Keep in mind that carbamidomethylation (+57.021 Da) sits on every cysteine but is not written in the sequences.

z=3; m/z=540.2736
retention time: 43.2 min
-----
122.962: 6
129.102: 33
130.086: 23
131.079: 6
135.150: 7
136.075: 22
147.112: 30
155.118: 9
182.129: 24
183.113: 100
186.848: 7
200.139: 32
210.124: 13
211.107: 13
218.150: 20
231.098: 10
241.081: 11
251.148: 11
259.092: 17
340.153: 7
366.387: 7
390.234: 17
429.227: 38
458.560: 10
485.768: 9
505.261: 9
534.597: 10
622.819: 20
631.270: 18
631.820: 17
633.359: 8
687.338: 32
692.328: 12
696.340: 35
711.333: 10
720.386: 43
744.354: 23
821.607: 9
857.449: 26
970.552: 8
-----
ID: QVEEYLHSKDTAAK
Estimated confidence: very high, 99%
Mods: none; Precursor error: -0.5 ppm; Matched intensity: 73%; Cleavages seen: 10 of 13; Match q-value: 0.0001; Precursor neutral mass: 1617.799 Da
Marked peaks:
-----
122.962: 6 "n/a"
129.102: 33 "y1-H2O"
130.086: 23 "y1-NH3"
131.079: 6 "n/a"
135.150: 7 "n/a"
136.075: 22 "Y immonium"
147.112: 30 "y1"
155.118: 9 "n/a"
182.129: 24 "n/a"
183.113: 100 "n/a"
186.848: 7 "n/a"
200.139: 32 "a2"
210.124: 13 "b2-H2O"
211.107: 13 "b2-NH3"
218.150: 20 "y2"
231.098: 10 "internal EE-CO"
241.081: 11 "internal EE-H2O"
251.148: 11 "internal LH"
259.092: 17 "internal EE"
340.153: 7 "b3-NH3"
366.387: 7 "n/a"
390.234: 17 "y4"
429.227: 38 "y8²⁺"
458.560: 10 "n/a"
485.768: 9 "y9²⁺"
505.261: 9 "y5"
534.597: 10 "precursor-NH3³⁺"
622.819: 20 "y11-H2O²⁺"
631.270: 18 "b5-H2O"
631.820: 17 "y11²⁺"
633.359: 8 "y6"
687.338: 32 "y12-H2O²⁺"
692.328: 12 "b12-H2O²⁺"
696.340: 35 "y12²⁺"
711.333: 10 "n/a"
720.386: 43 "y7"
744.354: 23 "b6-H2O"
821.607: 9 "n/a"
857.449: 26 "y8"
970.552: 8 "n/a"
-----

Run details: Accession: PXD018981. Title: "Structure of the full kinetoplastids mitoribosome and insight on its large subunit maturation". Species listed for the study: Leishmania tarentolae and Trypanosoma cruzi cruzi. Peptides were generated by digestion with trypsin. The spectra were recorded on Q Exactive.